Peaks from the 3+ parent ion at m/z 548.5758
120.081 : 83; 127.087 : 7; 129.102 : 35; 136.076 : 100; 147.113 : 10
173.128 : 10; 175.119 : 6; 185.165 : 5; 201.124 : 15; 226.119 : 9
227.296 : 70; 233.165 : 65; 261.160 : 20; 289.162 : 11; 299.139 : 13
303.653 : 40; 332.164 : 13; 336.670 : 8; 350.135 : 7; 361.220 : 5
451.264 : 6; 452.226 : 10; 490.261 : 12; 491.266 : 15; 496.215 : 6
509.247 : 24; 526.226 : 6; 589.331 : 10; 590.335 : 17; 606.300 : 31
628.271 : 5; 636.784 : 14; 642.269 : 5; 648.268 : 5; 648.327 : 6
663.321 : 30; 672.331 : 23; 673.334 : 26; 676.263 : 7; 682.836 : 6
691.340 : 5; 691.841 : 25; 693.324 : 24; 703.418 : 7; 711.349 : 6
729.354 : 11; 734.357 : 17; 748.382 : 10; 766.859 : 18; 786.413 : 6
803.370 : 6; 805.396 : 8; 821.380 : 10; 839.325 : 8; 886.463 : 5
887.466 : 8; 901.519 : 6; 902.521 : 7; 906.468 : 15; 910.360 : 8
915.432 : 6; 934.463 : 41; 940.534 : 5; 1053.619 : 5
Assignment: YYEGYYAAGPGYGGR
Confidence in the match: firm, 99%
Alternatives: none
Modified residues: none | Calculated monoisotopic mass: 1642.7052 Da | Bond coverage: 9 of 14 | Measured neutral mass: 1642.706 Da | Order not fixed by the main ion series: Y1-Y5
Ion assignments: immonium Y at 136.08, y1 at 175.12, AGP internal at 226.12, y3 at 289.16, a2 at 299.14, y6++ at 303.65, y7++ at 332.16, YEG internal at 350.14, y4 at 452.23, y5 at 509.25, y6 at 606.30, a5 at 648.27, y7 at 663.32, b5 at 676.26, y8 at 734.36, y9 at 805.40, b6 at 839.33, b7 at 910.36

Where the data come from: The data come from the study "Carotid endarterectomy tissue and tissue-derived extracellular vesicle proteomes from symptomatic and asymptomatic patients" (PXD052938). Species of origin: Homo sapiens. The protease used was trypsin. Precursors were fragmented using HCD; instrument: Orbitrap Exploris 480.